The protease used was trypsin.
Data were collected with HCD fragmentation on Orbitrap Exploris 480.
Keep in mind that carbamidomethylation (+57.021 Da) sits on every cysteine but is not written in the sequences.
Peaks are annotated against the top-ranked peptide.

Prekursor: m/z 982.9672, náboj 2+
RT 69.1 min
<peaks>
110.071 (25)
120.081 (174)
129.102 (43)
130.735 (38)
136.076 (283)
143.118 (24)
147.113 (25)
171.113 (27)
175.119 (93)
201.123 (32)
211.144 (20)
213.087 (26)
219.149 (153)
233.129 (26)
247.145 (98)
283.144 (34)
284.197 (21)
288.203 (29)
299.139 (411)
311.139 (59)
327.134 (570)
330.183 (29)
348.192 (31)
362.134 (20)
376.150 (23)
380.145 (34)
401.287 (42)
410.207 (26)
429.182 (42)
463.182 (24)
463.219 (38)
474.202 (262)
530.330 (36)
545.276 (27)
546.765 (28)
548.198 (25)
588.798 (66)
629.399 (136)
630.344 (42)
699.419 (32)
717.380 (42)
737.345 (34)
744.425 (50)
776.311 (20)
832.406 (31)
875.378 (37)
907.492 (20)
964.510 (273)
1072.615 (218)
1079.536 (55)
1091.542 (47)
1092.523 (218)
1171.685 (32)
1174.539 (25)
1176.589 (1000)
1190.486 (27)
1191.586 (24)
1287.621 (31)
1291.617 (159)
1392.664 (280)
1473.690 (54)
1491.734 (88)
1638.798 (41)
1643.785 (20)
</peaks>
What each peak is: 120.081 Imm-F; 136.076 Imm-Y; 175.119 y1+; 201.123 internal VT; 213.087 internal DP; 219.149 internal FV-CO; 247.145 internal FV; 283.144 internal YF-CO; 288.203 y2+; 299.139 a2+; 311.139 internal YF; 327.134 b2+; 330.183 internal FVT-H2O; 348.192 internal FVT; 401.287 y3+; 410.207 internal YFV; 463.219 internal FVTD; 474.202 b3+; 530.330 y4+; 548.198 internal PDGYD; 588.798 y10++; 629.399 y5+; 744.425 y6+; 907.492 y7+; 964.510 y8+; 1079.536 y9+; 1176.589 y10+; 1291.617 y11+; 1392.664 y12+; 1491.734 y13+; 1638.798 y14+
Ranking:
1. YYFVTDPDGYDVEIIR | 0.99
Calculated monoisotopic mass: 1963.9204 Da | Cleavages seen: 14 of 15 | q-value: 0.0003 | Measured neutral mass: 1963.920 Da | Residues the ladder does not order: none
Apparently also in the isolation window: GLITTDEGSHYLGEVALVPYDSPISNAK [z=3] - 147.113 y1+; 171.113 b2+; 284.197 b3+; 1091.542 y10+; 1174.539 b11+; 1287.621 b12+; 1473.690 b14+; 1643.785 b16+